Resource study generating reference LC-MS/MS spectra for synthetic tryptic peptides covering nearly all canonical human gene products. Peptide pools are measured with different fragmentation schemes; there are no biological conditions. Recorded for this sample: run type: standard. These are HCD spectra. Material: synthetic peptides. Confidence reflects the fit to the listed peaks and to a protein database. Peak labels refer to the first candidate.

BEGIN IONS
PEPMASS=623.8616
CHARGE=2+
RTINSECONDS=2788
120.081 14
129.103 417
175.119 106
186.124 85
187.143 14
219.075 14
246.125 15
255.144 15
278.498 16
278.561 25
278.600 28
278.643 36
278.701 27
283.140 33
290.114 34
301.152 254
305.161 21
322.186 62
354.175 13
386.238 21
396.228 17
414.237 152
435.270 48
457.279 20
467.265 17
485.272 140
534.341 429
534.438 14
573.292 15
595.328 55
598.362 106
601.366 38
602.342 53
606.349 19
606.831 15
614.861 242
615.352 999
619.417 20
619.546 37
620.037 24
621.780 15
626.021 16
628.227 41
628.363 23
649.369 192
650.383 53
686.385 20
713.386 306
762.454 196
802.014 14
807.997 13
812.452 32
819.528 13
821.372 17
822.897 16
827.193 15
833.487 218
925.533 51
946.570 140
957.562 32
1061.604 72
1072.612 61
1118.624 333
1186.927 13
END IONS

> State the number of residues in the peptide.
11 residues long.

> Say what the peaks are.
120.081 -> imm F, 175.119 -> y1+, 186.124 -> b2+, 283.140 -> b3-H2O+, 301.152 -> b3+, 305.161 -> y2-NH3+, 322.186 -> y2+, 386.238 -> a4+, 396.228 -> b4-H2O+, 414.237 -> b4+, 435.270 -> y3+, 457.279 -> a5+, 467.265 -> b5-H2O+, 485.272 -> b5+, 534.341 -> y4+, 598.362 -> b6+, 614.861 -> precursor-H2O++, 615.352 -> precursor-NH3++, 649.369 -> y5+, 713.386 -> b7+, 762.454 -> y6+, 812.452 -> b8+, 833.487 -> y7+, 925.533 -> b9+, 946.570 -> y8+, 1061.604 -> y9+, 1072.612 -> b10+, 1118.624 -> y10+

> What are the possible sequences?
KGDLALDVLFR
Confidence: 99%